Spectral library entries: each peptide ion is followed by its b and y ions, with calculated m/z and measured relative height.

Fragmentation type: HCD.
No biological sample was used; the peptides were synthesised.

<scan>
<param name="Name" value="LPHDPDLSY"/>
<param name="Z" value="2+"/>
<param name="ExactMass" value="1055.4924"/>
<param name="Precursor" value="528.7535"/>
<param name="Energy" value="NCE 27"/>
<x>182.08 211.14 269.11 338.16 348.20 394.70 438.22 463.23 594.28 675.31 788.39 875.43 943.42</x>
<ab>1.000 0.010 0.720 0.060 0.050 0.020 0.070 0.190 0.030 0.290 0.590 0.500 0.030</ab>
<assignment>"y1" "b2" "y2" "b6^2+" "b3" "b7^2+" "b8^2+" "b4" "y5" "b6" "b7" "b8" "y8"</assignment>
</scan>

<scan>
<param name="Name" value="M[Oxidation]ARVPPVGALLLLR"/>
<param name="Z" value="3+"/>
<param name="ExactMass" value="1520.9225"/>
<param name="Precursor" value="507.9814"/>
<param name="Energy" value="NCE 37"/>
<x>175.12 237.63 286.15 288.20 334.68 375.18 384.22 401.29 412.73 448.24 474.25 514.37 524.85 571.30 627.46 698.49 755.51 767.42 824.44 854.58 895.48 951.63 1008.57</x>
<ab>0.230 0.100 0.680 0.130 0.240 0.080 0.020 0.340 0.110 0.030 1.000 0.540 0.010 0.040 0.260 0.100 0.800 0.050 0.210 0.140 0.170 0.070 0.020</ab>
<assignment>"y1" "b4^2+" "b5^2+" "y2" "b6^2+" "b3" "b7^2+" "y3" "b8^2+" "b9^2+" "b4" "y4" "y10^2+" "b5" "y5" "y6" "y7" "b7" "b8" "y8" "b9" "y9" "b10"</assignment>
</scan>

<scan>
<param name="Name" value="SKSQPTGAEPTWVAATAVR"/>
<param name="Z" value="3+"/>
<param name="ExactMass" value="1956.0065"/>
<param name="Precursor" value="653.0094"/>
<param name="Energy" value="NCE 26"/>
<x>175.12 216.13 274.19 344.21 345.22 431.22 437.25 443.72 446.27 492.24 517.31 536.30 542.77 588.35 629.33 635.81 685.34 686.35 687.41 720.86 756.38 757.38 763.90 873.49 886.43 974.54 1071.59 1084.53 1270.61</x>
<ab>0.030 0.060 0.030 0.030 0.060 0.080 0.060 0.020 0.170 0.010 0.410 0.190 0.030 1.000 0.030 0.140 0.130 0.040 0.430 0.060 0.020 0.070 0.040 0.140 0.230 0.040 0.060 0.140 0.070</ab>
<assignment>"y1" "b2" "y2" "y7^2+" "y3" "b4" "y8^2+" "b9^2+" "y4" "b10^2+" "y5" "y10^2+" "b11^2+" "y6" "b6" "b12^2+" "b13^2+" "b7" "y7" "b14^2+" "b15^2+" "b8" "y15^2+" "y8" "b9" "y9" "y10" "b11" "b12"</assignment>
</scan>

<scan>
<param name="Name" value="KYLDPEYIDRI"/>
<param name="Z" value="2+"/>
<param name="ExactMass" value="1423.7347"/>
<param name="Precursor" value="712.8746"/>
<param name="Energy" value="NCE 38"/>
<x>288.20 292.17 403.23 405.25 453.24 516.31 520.28 679.38 746.37 808.42 905.47 1020.50 1133.58 1296.65</x>
<ab>0.210 0.050 0.030 0.050 0.010 0.030 0.070 0.140 0.010 0.030 1.000 0.100 0.080 0.060</ab>
<assignment>"y2" "b2" "y3" "b3" "y7^2+" "y4" "b4" "y5" "b6" "y6" "y7" "y8" "y9" "y10"</assignment>
</scan>

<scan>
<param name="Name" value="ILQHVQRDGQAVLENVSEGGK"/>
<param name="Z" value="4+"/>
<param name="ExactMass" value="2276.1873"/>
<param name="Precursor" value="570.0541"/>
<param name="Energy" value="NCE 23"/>
<x>227.18 239.12 261.16 288.65 345.67 390.20 392.55 410.20 416.23 449.25 466.74 477.23 486.94 529.96 567.97 576.30 588.32 601.00 623.84 630.01 673.37 684.35 690.34 722.04 729.91 794.43 819.38 851.46 900.99 932.47</x>
<ab>0.030 0.020 0.070 0.030 0.050 0.060 0.020 0.030 0.110 0.090 0.110 0.660 0.050 0.050 0.050 0.160 0.120 0.040 0.980 0.020 1.000 0.020 0.310 0.030 0.400 0.300 0.230 0.470 0.020 0.170</ab>
<assignment>"b2" "y5^2+" "y3" "y6^2+" "y7^2+" "y4" "b10^3+" "y8^2+" "b11^3+" "b12^3+" "y9^2+" "y5" "b13^3+" "b14^3+" "b15^3+" "y6" "b10^2+" "b16^3+" "b11^2+" "b17^3+" "b12^2+" "y19^3+" "y7" "y20^3+" "b13^2+" "b14^2+" "y8" "b15^2+" "b16^2+" "y9"</assignment>
</scan>

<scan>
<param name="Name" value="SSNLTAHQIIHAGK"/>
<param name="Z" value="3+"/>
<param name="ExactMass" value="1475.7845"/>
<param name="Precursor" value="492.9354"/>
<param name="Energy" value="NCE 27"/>
<x>147.11 175.07 204.13 275.17 289.11 402.20 412.23 452.26 487.78 525.31 538.30 594.85 638.40 651.87 695.38 766.46 903.52 974.55 1075.60</x>
<ab>0.010 0.230 0.040 0.080 0.080 0.020 0.090 0.170 0.170 0.070 0.600 0.420 0.070 1.000 0.270 0.100 0.050 0.040 0.040</ab>
<assignment>"y1" "b2" "y2" "y3" "b3" "b4" "y4" "y8^2+" "y9^2+" "y5" "y10^2+" "y11^2+" "y6" "y12^2+" "y13^2+" "y7" "y8" "y9" "y10"</assignment>
</scan>

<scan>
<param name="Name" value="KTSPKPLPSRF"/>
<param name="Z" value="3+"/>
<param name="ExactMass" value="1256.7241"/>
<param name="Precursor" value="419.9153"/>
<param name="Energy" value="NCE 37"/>
<x>166.09 230.15 253.64 317.18 320.19 322.19 358.71 409.22 414.23 422.76 506.27 542.33 619.36 716.41 844.50 941.56</x>
<ab>0.020 0.020 0.060 0.040 0.020 0.020 0.020 0.080 0.020 0.020 1.000 0.060 0.120 0.560 0.030 0.030</ab>
<assignment>"y1" "b2" "y4^2+" "b3" "b6^2+" "y2" "y6^2+" "y3" "b4" "y7^2+" "y4" "b5" "y5" "y6" "y7" "y8"</assignment>
</scan>

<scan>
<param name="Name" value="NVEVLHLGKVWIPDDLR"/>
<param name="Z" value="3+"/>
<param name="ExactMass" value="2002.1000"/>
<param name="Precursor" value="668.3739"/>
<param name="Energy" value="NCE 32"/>
<x>175.12 214.12 288.20 308.16 343.16 364.70 403.23 442.23 495.79 518.26 545.32 555.31 599.83 615.31 638.36 656.37 692.37 694.91 724.90 728.39 781.45 805.46 830.98 862.48 895.50 914.47 945.04 990.57 1013.54 1089.64 1141.64 1198.66 1275.72 1311.74 1388.80</x>
<ab>0.050 0.250 0.560 0.100 0.160 0.010 0.110 0.080 0.010 0.030 0.040 0.020 0.020 1.000 0.050 0.030 0.050 0.040 0.130 0.180 0.110 0.050 0.090 0.020 0.330 0.250 0.010 0.050 0.110 0.030 0.020 0.100 0.020 0.040 0.020</ab>
<assignment>"y1" "b2" "y2" "y5^2+" "b3" "y6^2+" "y3" "b4" "b9^2+" "y4" "b10^2+" "b5" "y10^2+" "y5" "b11^2+" "y11^2+" "b6" "b12^2+" "y12^2+" "y6" "y13^2+" "b7" "y14^2+" "b8" "y15^2+" "y7" "y16^2+" "b9" "y8" "b10" "y9" "y10" "b11" "y11" "b12"</assignment>
</scan>

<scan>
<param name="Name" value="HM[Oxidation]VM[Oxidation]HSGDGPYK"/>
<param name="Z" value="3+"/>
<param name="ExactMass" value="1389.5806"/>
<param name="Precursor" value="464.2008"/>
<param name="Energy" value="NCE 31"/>
<x>147.11 285.10 310.18 334.64 378.15 384.17 407.23 430.70 464.25 492.69 531.21 541.21 579.28 627.27 636.30 723.33 860.39</x>
<ab>0.943 0.302 0.094 0.377 0.226 0.226 0.076 0.189 0.660 0.924 0.264 0.113 0.113 0.226 0.698 1.000 0.094</ab>
<assignment>"y1" "b2" "y2" "b5^2+" "b6^2+" "b3" "y3" "y8^2+" "y4" "b9^2+" "b4" "b10^2+" "y5" "y11^2+" "y6" "y7" "y8"</assignment>
</scan>

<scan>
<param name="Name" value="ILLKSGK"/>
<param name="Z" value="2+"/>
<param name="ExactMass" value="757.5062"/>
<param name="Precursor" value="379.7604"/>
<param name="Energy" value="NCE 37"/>
<x>147.11 204.13 227.18 266.68 291.17 323.22 419.26 532.35 645.43</x>
<ab>0.190 0.210 0.160 0.010 1.000 0.030 0.420 0.400 0.200</ab>
<assignment>"y1" "y2" "b2" "y5^2+" "y3" "y6^2+" "y4" "y5" "y6"</assignment>
</scan>

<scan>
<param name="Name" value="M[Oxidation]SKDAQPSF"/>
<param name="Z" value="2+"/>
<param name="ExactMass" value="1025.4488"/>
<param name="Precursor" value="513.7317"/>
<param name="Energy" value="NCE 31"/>
<x>166.09 235.07 253.12 339.15 350.17 363.17 387.68 478.20 549.23 677.29 861.38</x>
<ab>0.290 0.080 0.310 0.130 0.880 0.090 0.040 0.110 0.160 1.000 0.050</ab>
<assignment>"y1" "b2" "y2" "b6^2+" "y3" "b3" "b7^2+" "b4" "b5" "b6" "b8"</assignment>
</scan>

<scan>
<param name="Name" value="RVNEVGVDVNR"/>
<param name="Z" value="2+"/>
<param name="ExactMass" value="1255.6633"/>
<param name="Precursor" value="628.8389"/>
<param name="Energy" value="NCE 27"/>
<x>175.12 289.16 370.22 377.71 388.23 435.23 499.26 503.26 598.33 655.35 659.35 754.42 758.42 869.45 968.52 1001.50 1082.56 1100.57</x>
<ab>0.204 0.019 0.019 0.019 0.926 0.019 0.148 0.037 0.074 0.019 0.056 0.093 0.167 1.000 0.093 0.056 0.167 0.111</ab>
<assignment>"y1" "y2" "b3" "b7^2+" "y3" "b8^2+" "b4" "y4" "b5" "b6" "y6" "b7" "y7" "b8" "b9" "y9" "b10" "y10"</assignment>
</scan>